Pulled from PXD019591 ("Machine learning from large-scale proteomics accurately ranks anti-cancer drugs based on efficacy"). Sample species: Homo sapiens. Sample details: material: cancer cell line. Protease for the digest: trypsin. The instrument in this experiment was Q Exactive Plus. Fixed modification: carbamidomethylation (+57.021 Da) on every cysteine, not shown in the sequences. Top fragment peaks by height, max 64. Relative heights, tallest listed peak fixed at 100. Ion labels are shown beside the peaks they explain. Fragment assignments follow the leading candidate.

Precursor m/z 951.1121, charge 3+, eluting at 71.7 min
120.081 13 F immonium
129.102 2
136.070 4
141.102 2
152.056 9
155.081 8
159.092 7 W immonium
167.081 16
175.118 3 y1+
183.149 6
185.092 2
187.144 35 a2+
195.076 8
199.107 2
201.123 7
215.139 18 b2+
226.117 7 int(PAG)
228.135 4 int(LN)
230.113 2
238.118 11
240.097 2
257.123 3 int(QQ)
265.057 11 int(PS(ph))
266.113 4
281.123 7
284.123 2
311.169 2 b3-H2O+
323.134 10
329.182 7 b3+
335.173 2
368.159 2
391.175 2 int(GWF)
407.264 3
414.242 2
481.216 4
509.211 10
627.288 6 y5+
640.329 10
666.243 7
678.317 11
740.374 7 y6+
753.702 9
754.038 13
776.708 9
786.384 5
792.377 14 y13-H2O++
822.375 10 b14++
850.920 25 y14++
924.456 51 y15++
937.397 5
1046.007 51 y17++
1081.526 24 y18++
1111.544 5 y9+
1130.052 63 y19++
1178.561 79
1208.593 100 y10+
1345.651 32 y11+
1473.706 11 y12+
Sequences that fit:
1) TLNPS(ph)PAGWFVQQHPELELMSSFR	99%
PTMs: phosphorylation on S5
Molecular formula: C126H188N33O39PS
Monoisotopic mass: 2850.3201 Da
Error: -2.0 ppm
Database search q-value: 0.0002
Species: Homo sapiens